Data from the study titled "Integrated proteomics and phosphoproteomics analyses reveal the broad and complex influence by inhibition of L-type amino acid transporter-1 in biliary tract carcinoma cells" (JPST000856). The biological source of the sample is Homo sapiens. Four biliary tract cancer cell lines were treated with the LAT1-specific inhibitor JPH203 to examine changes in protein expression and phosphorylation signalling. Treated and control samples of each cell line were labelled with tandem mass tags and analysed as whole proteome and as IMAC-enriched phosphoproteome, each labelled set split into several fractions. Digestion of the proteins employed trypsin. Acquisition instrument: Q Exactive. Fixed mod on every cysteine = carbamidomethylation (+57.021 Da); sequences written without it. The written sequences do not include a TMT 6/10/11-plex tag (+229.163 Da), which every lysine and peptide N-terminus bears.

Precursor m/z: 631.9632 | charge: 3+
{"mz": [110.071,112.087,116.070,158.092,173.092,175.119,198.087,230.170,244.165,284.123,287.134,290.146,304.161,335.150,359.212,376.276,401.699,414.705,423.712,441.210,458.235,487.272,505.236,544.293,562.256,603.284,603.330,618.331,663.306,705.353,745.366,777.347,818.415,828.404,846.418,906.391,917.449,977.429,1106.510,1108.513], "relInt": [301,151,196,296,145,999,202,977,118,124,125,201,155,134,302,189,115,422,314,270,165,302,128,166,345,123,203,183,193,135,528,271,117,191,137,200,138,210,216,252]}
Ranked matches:
  EQGSNTAAENTGSNER [99%]
Mods: only the fixed ones | Calculated monoisotopic mass: 1892.8663 Da | Precursor error: +0.8 ppm | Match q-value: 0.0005 | Source protein: Tyrosine-protein phosphatase non-receptor type substrate 1 (SIRPA, P78324) | Organism: Homo sapiens | Precursor neutral mass: 1892.868 Da | Order taken from the database: S4-N5, S13-N14
Matched peaks: 112.087 imm(R-NH3) | 158.092 y1-NH3 | 173.092 int TA | 175.119 y1 | 230.170 tag ion | 287.134 y2-NH3 | 304.161 y2 | 359.212 b1 | 487.272 b2 | 505.236 y4 | 544.293 b3 | 562.256 y5 | 663.306 y6 | 745.366 b5 | 777.347 y7 | 818.415 a6 | 828.404 b6-H2O | 846.418 b6 | 906.391 y8 | 917.449 b7 | 977.429 y9